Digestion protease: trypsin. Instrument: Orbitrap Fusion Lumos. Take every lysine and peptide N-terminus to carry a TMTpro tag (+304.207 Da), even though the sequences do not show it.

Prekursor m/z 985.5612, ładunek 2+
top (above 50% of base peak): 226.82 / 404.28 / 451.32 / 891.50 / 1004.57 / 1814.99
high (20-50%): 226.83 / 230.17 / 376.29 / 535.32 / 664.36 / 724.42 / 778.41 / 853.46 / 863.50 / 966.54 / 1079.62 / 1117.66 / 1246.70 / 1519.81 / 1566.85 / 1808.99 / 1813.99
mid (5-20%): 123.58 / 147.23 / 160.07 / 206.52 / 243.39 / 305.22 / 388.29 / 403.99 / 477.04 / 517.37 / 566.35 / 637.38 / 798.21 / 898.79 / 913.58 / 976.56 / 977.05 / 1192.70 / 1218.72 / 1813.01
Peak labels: {"y1 +K": 451.32, "y2 +D": 566.35, "y3 +A": 637.38, "y4 +S": 724.42, "y5 +E": 853.46, "y6 +L": 966.54, "y7 +L": 1079.62, "y8 +L": 1192.70, "y11 +MEN": 1566.85, "b1 +V": 404.28, "b2 +M": 535.32, "b3 +E": 664.36, "b4 +N": 778.41, "b5 +L": 891.50, "b6 +L": 1004.57, "b7 +L": 1117.66, "b8 +E": 1246.70, "b11 +SAD": 1519.81, "a1": 376.29, "a5": 863.50, "a8": 1218.72, "precursor-H2O²⁺": 976.56, "precursor-NH3²⁺": 977.05, "intact tag": 305.22}
Candidate: VMENLLLESADK (99%)
Formula: C74[13C]14H150N16[15N]4O27S | Error: +1.4 ppm | Share of listed intensity explained: 65% | Cleavages seen: 11 of 11 | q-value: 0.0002 | Order taken from the database: none